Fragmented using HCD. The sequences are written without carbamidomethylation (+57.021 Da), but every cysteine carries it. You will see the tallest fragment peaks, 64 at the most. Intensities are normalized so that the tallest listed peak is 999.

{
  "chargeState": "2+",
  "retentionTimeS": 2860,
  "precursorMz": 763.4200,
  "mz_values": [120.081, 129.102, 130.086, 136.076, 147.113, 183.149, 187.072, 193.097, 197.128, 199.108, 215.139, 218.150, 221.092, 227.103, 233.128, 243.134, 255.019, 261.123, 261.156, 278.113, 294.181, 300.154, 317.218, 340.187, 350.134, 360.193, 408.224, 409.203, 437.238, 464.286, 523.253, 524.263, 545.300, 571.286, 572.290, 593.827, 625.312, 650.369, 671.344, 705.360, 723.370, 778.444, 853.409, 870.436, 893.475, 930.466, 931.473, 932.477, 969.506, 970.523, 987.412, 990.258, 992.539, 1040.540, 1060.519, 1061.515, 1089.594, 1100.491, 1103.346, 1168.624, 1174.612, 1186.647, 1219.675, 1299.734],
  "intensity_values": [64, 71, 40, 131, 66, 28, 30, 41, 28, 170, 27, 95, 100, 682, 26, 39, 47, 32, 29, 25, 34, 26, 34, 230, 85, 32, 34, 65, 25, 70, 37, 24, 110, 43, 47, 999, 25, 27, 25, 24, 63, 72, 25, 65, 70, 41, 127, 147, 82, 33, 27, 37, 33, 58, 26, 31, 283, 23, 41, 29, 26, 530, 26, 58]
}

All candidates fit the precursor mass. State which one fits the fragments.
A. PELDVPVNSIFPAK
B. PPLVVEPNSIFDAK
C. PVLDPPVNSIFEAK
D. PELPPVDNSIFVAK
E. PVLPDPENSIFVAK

Selected: D, PELPPVDNSIFVAK. Matched ions (b and y): 8 for A, 2 for B, 3 for C, 16 for D and 6 for E.

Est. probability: 0.99
Fragment annotation: 147.113: y1; 218.150: y2; 317.218: y3; 464.286: y4; 778.444: y7; 893.475: y8; 992.539: y9; 1089.594: y10; 545.300: y10++; 1186.647: y11; 593.827: y11++; 1299.734: y12; 650.369: y12++; 227.103: b2; 340.187: b3; 437.238: b4; 129.102: y1-H2O; 130.086: y1-NH3; 199.108: a2; 197.128: internal PV; 215.139: internal EL-CO; 243.134: internal EL; 294.181: internal PPV; 523.253: internal PPVDN; 120.081: Imm-F